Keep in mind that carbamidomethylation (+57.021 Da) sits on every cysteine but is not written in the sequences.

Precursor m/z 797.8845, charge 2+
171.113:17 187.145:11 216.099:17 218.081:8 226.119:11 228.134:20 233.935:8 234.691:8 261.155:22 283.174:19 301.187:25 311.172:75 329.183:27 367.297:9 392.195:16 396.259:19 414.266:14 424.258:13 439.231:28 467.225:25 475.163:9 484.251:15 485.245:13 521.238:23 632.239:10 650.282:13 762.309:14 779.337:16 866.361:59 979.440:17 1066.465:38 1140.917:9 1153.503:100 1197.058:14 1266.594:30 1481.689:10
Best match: LGGTISSISEEEMNK
Confidence: 0.99
PTMs: none
Elemental formula: C65H111N17O27S
Calculated mass: 1593.7556 Da
Mass error: -0.7 ppm
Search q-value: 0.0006
Observed mass: 1593.754 Da
Fragment annotation:
m/z 1153.503: y10
m/z 311.172: b4-H2O
m/z 866.361: y7
m/z 1066.465: y9
m/z 1266.594: y11
m/z 329.183: b4
m/z 301.187: a4
m/z 521.238: y4
m/z 261.155: y2
m/z 228.134: b3
m/z 216.099: int(GGT)
m/z 979.440: y8
m/z 171.113: b2
m/z 392.195: y3
m/z 650.282: y5
m/z 424.258: b5-H2O
m/z 1481.689: y14
m/z 475.163: int(SEEE)

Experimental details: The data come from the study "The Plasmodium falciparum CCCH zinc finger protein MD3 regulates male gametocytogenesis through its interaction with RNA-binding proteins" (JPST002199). The study asks how the CCCH zinc finger protein MD3 controls male gametocyte development in Plasmodium falciparum. Proximity labelling (BioID) of MD3 in gametocytes, followed by mass spectrometry of the biotinylated proteins, was used to map its interaction network. BioID proximity labelling in gametocytes, streptavidin enrichment of biotinylated proteins, then LC-MS/MS proteomics. Recorded for this sample: organism: Plasmodium falciparum. Digestion of the proteins employed trypsin. Which fragmentation method? HCD.